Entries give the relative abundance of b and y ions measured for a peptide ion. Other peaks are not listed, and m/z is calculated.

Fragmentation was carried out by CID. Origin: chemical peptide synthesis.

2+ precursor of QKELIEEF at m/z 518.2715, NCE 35
<peaks>
166.086 : 92 [y1+]
295.129 : 19 [y2+]
371.211 : 19 [b6++]
386.203 : 8 [b3+]
424.171 : 42 [y3+]
435.732 : 85 [b7++]
454.242 : 4 [y7++]
499.287 : 19 [b4+]
537.255 : 15 [y4+]
612.372 : 27 [b5+]
741.414 : 23 [b6+]
779.382 : 12 [y6+]
870.457 : 100 [b7+]
</peaks>

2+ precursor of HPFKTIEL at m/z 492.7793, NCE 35
<peaks>
235.119 : 29 [b2+]
424.250 : 100 [y7++]
427.232 : 21 [b7++]
475.276 : 8 [y4+]
603.371 : 5 [y5+]
724.414 : 8 [b6+]
750.440 : 24 [y6+]
847.492 : 55 [y7+]
</peaks>

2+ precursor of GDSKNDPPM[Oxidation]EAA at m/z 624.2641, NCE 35
<peaks>
290.135 : 2 [y3+]
479.700 : 2 [b9++]
502.226 : 3 [b5+]
534.223 : 12 [y5+]
538.240 : 11 [y10++]
544.222 : 18 [b10++]
579.740 : 100 [b11++]
617.253 : 58 [b6+]
631.276 : 52 [y6+]
714.305 : 7 [b7+]
746.303 : 3 [y7+]
811.358 : 1 [b8+]
860.345 : 3 [y8+]
958.393 : 8 [b9+]
988.440 : 2 [y9+]
1087.436 : 4 [b10+]
</peaks>

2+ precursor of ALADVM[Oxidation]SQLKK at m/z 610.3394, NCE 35
<peaks>
185.128 : 7 [b2+]
256.166 : 3 [b3+]
275.208 : 5 [y2+]
371.193 : 15 [b4+]
388.292 : 4 [y3+]
425.247 : 22 [y7++]
470.261 : 6 [b5+]
482.760 : 20 [y8++]
516.350 : 2 [y4+]
518.279 : 100 [y9++]
574.821 : 17 [y10++]
603.382 : 15 [y5+]
704.328 : 2 [b7+]
750.418 : 25 [y6+]
832.387 : 5 [b8+]
849.486 : 28 [y7+]
945.471 : 12 [b9+]
964.513 : 15 [y8+]
1035.550 : 28 [y9+]
1073.566 : 8 [b10+]
</peaks>